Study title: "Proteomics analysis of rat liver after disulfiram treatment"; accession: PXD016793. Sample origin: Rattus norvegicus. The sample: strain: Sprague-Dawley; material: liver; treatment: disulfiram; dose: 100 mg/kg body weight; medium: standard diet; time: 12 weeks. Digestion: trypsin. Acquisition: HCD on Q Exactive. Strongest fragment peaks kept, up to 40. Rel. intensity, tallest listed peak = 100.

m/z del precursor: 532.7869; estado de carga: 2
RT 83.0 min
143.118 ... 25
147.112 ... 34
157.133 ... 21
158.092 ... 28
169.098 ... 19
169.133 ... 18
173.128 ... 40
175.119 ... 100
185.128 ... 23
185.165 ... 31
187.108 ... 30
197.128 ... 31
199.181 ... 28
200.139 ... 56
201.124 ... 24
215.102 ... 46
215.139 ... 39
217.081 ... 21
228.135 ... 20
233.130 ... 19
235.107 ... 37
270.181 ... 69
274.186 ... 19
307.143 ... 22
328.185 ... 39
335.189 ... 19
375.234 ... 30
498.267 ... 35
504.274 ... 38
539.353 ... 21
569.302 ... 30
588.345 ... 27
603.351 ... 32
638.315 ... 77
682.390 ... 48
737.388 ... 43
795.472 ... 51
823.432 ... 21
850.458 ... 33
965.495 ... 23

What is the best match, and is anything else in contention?
VDLVTMATSK
How sure: firm, 99%
Lower-ranked matches: none

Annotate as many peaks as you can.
[(147.112, "y1 +K"), (335.189, "y3 +TS"), (638.315, "y6 +TMA"), (737.388, "y7 +V"), (965.495, "y9 +DL"), (215.102, "b2 +VD"), (328.185, "b3 +L"), (187.108, "a2")]

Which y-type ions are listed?
y1, y3, y6, y7 and y9.

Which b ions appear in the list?
b2 and b3.